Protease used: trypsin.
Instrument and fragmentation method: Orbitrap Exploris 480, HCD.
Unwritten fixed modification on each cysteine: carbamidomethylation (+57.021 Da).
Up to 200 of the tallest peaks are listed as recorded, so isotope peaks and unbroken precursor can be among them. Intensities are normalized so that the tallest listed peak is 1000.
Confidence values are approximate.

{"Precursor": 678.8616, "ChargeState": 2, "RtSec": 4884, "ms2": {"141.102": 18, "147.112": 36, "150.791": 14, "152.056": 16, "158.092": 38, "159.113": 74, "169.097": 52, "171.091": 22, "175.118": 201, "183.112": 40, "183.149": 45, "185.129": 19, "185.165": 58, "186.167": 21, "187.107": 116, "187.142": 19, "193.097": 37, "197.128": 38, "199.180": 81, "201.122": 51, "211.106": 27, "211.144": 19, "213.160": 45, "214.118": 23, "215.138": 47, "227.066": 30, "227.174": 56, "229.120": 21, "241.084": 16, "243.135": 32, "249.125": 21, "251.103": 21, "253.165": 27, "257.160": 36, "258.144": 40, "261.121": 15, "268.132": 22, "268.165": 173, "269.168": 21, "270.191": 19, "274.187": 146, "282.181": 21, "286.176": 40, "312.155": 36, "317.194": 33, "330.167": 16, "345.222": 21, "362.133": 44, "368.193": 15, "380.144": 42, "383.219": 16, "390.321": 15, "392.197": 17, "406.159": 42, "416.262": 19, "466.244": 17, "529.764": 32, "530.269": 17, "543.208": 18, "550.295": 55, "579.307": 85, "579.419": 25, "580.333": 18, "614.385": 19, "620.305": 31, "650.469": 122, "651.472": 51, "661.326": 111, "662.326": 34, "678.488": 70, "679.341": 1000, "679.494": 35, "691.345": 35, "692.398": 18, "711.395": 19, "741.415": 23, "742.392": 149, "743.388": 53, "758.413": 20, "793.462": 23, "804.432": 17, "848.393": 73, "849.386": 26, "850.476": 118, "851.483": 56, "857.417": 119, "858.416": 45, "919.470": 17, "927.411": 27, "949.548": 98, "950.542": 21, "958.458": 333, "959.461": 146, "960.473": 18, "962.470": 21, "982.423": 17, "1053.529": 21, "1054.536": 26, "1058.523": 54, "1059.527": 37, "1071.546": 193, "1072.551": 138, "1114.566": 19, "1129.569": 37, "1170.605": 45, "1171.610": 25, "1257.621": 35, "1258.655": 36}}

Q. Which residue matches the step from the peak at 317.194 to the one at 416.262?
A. The spacing of 99.068 matches valine (V), whose residue mass is 99.068.

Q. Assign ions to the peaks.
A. 175.118 (y1), 317.194 (y3), 416.262 (y4), 742.392 (y6), 857.417 (y7), 958.458 (y8), 1071.546 (y9), 1170.605 (y10), 187.107 (b2), 286.176 (b3), 158.092 (y1-NH3), 1053.529 (y9-H2O), 169.097 (b2-H2O), 268.165 (b3-H2O), 159.113 (a2), 312.155 (int. LTD-H2O), 330.167 (int. LTD), 362.133 (int. TDY-H2O), 380.144 (int. TDY), 543.208 (int. TDYY), 269.168 (b3-H2O isotope), 858.416 (y7 isotope), 959.461 (y8 isotope), 960.473 (y8 2nd isotope), 1054.536 (y9-H2O isotope), 1072.551 (y9 isotope), 1171.610 (y10 isotope)

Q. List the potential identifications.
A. VSVLTDYYVAAR, very strong, 99%